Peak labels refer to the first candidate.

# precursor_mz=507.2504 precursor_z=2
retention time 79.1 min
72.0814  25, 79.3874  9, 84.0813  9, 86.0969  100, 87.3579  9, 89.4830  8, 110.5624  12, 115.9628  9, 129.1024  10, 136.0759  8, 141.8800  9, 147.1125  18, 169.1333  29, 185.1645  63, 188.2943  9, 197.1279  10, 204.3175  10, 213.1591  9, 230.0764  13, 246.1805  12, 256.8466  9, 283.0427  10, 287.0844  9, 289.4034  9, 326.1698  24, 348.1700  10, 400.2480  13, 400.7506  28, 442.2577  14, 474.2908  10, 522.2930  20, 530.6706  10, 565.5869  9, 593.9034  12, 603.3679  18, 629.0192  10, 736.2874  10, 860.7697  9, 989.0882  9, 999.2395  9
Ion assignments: [(147.11, "y1 +K"), (246.18, "y2 +V"), (474.29, "y4 +LD"), (230.08, "b2 +DN"), (129.10, "y1-H2O"), (72.08, "V immonium"), (84.08, "K-NH3 immonium"), (86.10, "L/I immonium"), (136.08, "Y immonium")]
Interpretation: DNFYLDVK
Conf.: probable, 95%
Mods: none | Calculated mass: 1012.4866 Da | Precursor error: -0.3 ppm | Explained intensity: 33% | Protein: NAD(P) transhydrogenase, mitochondrial (NNT, A0A671Y162) | Order not shown by the fragments: D1-N2, F3-Y4, L5-D6

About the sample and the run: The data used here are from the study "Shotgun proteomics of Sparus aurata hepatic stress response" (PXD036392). The biological source of the sample is Sparus aurata. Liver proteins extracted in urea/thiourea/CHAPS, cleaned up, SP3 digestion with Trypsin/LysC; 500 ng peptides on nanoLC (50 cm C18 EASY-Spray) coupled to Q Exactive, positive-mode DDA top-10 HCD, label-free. Experimental condition: material: liver; trial: hypoxia; time: 48 h. The sample was digested using trypsin. The instrument in this experiment was Q Exactive.